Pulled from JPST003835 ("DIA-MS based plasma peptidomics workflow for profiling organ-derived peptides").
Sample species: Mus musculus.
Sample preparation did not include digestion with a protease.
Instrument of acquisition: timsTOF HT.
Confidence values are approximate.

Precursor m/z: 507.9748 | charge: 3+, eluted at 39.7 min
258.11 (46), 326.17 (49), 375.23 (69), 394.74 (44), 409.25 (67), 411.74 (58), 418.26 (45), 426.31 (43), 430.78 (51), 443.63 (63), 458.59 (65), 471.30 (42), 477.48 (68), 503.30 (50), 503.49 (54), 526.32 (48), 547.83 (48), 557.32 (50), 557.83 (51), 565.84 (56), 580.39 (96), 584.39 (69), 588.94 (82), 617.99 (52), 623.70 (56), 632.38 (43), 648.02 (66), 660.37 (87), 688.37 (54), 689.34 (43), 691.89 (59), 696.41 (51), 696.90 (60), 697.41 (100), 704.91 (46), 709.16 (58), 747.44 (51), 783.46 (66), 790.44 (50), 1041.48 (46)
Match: LQTKPSYLAKLIF
Match probability: 0.90
Calculated monoisotopic mass: 1520.8967 Da
Intensity explained: 17%
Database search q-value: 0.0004
Measured neutral mass: 1520.903 Da
Peaks accounted for:
258.11 46 ?
326.17 49 b3-NH3
375.23 69 ?
394.74 44 ?
409.25 67 ?
411.74 58 ?
418.26 45 ?
426.31 43 ?
430.78 51 ?
443.63 63 ?
458.59 65 ?
471.30 42 b4
477.48 68 ?
503.30 50 ?
503.49 54 ?
526.32 48 y9(2+)
547.83 48 ?
557.32 50 b10-NH3(2+)
557.83 51 ?
565.84 56 b10(2+)
580.39 96 ?
584.39 69 ?
588.94 82 ?
617.99 52 ?
623.70 56 ?
632.38 43 y11-NH3(2+)
648.02 66 ?
660.37 87 ?
688.37 54 ?
689.34 43 ?
691.89 59 ?
696.41 51 y12-NH3(2+)
696.90 60 ?
697.41 100 ?
704.91 46 y12(2+)
709.16 58 ?
747.44 51 ?
783.46 66 ?
790.44 50 ?
1041.48 46 ?